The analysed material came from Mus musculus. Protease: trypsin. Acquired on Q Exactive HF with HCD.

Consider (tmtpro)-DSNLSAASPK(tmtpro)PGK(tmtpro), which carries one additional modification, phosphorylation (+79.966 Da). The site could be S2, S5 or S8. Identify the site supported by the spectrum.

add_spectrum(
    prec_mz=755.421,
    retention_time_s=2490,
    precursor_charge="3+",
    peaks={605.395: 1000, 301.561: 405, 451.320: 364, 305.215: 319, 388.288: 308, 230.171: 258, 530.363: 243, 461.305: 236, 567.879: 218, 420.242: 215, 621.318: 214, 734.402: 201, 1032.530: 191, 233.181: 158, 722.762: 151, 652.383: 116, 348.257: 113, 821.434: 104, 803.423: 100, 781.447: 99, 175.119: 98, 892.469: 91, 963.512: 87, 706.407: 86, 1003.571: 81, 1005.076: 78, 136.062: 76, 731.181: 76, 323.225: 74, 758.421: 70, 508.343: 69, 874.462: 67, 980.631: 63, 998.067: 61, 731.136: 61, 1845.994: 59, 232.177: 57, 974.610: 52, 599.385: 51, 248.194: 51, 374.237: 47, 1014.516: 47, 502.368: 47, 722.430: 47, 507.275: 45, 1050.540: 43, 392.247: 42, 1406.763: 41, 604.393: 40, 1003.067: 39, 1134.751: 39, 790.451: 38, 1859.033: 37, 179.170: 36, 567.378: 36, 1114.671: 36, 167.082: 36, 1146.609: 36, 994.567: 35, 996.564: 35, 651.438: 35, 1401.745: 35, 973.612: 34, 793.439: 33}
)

What is seen for b6 at 892.469 and b7 at 963.512 fits S8 and does not fit S5. The fragment evidence, b3 at 621.318, b4 at 734.402 and b6 at 892.469, agrees with S8 but not with S2. Answer: S8 ((tmtpro)-DSNLSAAS(ph)PK(tmtpro)PGK(tmtpro)).

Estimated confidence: 0.99
Assignments: {"whole tag": 305.215, "a1": 392.247, "b1": 420.242, "y1": 451.320, "int(PK(tmtpro)-28)": 502.368, "b2": 507.275, "y2": 508.343, "int(PK(tmtpro))": 530.363, "y5(2+)": 567.879, "y3": 605.395, "b3": 621.318, "a4": 706.407, "prec-98(3+)": 722.762, "b4": 734.402, "b10-98(2+)": 781.447, "a5": 793.439, "b5-18": 803.423, "b5": 821.434, "b6-18": 874.462, "b6": 892.469, "b7": 963.512, "b8-98": 1032.530, "y5": 1134.751}